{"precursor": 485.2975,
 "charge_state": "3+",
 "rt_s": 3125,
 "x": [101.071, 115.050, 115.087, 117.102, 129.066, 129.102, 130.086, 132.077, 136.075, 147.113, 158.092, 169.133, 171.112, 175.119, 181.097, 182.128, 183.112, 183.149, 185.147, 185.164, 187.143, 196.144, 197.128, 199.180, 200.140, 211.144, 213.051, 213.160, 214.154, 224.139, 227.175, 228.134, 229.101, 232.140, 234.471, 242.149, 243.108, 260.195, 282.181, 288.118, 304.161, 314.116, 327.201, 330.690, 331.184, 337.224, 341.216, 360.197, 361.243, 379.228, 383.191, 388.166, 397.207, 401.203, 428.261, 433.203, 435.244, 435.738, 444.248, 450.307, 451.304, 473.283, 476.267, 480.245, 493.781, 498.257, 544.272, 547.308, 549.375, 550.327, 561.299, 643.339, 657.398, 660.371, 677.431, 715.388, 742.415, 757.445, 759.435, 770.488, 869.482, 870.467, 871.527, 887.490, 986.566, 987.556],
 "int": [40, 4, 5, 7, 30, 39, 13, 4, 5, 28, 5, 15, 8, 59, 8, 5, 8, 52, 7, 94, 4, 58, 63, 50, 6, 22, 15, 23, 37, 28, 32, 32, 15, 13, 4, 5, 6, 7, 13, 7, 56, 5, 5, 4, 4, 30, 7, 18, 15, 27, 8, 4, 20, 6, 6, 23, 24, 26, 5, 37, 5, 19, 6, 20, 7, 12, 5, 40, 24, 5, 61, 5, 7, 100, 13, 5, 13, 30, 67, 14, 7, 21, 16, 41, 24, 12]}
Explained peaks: 101.071 -> a1, 158.092 -> y1-NH3, 175.119 -> y1, 185.164 -> internal-LV-CO, 199.180 -> internal-II-CO, 200.140 -> internal-VQ-CO, 213.160 -> internal-LV, 214.154 -> a2, 224.139 -> b2-H2O, 227.175 -> internal-II, 228.134 -> internal-VQ, 242.149 -> b2, 304.161 -> y2, 327.201 -> internal-VQV, 330.690 -> y5^2, 337.224 -> b3-H2O, 341.216 -> internal-LVQ, 433.203 -> y3, 435.244 -> y7-H2O^2, 435.738 -> y7-NH3^2, 444.248 -> y7^2, 450.307 -> b4-H2O, 493.781 -> y8^2, 544.272 -> y4-NH3, 549.375 -> b5-H2O, 550.327 -> y9^2, 561.299 -> y4, 643.339 -> y5-NH3, 660.371 -> y5, 677.431 -> b6-H2O, 742.415 -> y6-NH3, 759.435 -> y6, 869.482 -> y7-H2O, 870.467 -> y7-NH3, 887.490 -> y7, 986.566 -> y8
Plausible peptides:
- QIILVQVVKEER	0.99
PTMs: none | Elemental formula: C65H116N18O19 | Mass error: +2.9 ppm | Share of listed intensity explained: 57% | Bond coverage: 10 of 11

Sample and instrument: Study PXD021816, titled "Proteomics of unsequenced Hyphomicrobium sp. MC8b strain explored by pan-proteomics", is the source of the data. The origin of the sample is Hyphomicrobium sp. MC8b. Proteins were subjected to digestion with trypsin. These spectra were measured on Q Exactive HF.